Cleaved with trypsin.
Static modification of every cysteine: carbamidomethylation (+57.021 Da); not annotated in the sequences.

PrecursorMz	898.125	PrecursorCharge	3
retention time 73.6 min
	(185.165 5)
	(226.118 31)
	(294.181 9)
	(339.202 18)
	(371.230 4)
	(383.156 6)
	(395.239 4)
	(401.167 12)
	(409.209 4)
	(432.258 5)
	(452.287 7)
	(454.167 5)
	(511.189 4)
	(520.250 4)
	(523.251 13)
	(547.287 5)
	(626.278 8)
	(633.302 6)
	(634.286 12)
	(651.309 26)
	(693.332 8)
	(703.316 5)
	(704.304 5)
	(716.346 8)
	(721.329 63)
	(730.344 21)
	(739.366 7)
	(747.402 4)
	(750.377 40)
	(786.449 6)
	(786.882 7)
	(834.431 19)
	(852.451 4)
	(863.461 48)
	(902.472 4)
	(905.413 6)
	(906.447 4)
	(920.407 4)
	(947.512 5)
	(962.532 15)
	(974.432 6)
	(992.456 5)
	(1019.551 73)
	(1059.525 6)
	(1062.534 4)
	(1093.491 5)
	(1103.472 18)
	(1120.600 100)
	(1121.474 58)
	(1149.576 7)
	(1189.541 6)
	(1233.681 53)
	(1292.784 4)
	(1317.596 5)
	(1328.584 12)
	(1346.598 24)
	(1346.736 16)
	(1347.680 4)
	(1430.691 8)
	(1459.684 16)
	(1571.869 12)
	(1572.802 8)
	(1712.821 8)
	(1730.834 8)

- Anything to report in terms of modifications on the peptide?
  No.

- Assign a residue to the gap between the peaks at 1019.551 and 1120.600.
  That is a gap of 101.049, so it matches threonine (T) (residue mass 101.048).

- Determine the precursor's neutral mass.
  2691.353 Da = 3 × (m/z − 1.00728).

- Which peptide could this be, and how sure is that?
  NSHDGPLPSSEPQLITGVLVQNDFK
ID confidence: confident, 99%

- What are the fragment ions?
  226.118: int(PQ)
294.181: y2+
339.202: int(PQL)
371.230: int(ITGV)
401.167: int(PSSE)
409.209: y3+
452.287: int(PQLI)
454.167: b4+
511.189: b5+
523.251: y4+
626.278: int(PSSEPQ)
633.302: y5-H2O+
634.286: y5-NH3+
651.309: y5+
693.332: a7+
703.316: b7-H2O+
704.304: b7-NH3+
721.329: b7+
730.344: b14++
750.377: y6+
786.449: y14++
786.882: b15++
863.461: y7+
905.413: b9+
906.447: b18-H2O++
962.532: y8+
974.432: b10-H2O+
1019.551: y9+
1093.491: a11+
1103.472: b11-H2O+
1120.600: y10+
1121.474: b11+
1233.681: y11+
1328.584: b13-H2O+
1346.598: b13+
1459.684: b14+
1571.869: y14+
1712.821: b17-H2O+
1730.834: b17+